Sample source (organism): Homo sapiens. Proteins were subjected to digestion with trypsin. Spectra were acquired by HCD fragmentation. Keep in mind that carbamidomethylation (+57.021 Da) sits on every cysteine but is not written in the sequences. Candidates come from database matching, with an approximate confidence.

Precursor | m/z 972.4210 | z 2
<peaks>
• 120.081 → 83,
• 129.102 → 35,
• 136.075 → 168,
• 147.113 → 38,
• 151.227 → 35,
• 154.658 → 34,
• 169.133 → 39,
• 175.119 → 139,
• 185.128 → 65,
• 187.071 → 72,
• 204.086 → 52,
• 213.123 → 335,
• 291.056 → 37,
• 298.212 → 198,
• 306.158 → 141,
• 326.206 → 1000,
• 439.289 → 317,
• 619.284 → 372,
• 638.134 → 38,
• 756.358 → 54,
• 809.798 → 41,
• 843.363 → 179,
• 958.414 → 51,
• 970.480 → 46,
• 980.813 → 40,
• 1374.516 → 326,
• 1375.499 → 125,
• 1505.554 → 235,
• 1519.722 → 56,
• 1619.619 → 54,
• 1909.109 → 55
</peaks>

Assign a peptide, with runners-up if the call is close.
[+42.0106]-GIIIMGEDDDSHPSEMR [very likely]

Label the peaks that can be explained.
175.119  y_1
306.158  y_2
619.284  y_5
1374.516  y_12
1505.554  y_13
213.123  b_2
326.206  b_3
439.289  b_4
185.128  a_2
298.212  a_3
187.071  internal-GE